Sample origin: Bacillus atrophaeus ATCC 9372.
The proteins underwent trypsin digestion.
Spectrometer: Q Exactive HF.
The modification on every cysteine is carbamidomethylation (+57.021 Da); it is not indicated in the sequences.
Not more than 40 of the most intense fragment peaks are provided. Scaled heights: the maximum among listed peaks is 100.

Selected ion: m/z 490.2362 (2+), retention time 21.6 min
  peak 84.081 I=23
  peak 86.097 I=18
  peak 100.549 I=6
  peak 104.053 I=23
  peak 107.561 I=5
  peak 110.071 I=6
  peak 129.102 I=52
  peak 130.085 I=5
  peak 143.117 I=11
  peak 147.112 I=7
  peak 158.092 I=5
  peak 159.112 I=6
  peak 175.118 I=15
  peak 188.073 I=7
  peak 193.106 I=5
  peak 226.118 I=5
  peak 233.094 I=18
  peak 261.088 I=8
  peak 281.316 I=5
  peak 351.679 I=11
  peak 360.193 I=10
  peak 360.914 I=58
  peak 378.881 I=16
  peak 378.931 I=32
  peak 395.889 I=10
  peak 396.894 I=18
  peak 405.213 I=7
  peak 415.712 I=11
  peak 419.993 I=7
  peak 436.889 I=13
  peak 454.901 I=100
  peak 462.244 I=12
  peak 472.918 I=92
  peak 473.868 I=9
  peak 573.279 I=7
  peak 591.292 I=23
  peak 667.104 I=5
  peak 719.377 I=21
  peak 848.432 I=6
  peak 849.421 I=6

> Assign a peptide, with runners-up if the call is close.
MEKETWR (prob. 99%)

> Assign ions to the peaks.
immonium K-NH3 84.081 | immonium M 104.053 | y1-NH3 158.092 | y1 175.118 | a2 233.094 | b2 261.088 | y5-NH3++ 351.679 | y5++ 360.193 | y6-H2O++ 415.712 | y3 462.244 | y4-H2O 573.279 | y4 591.292 | y5 719.377 | y6 848.432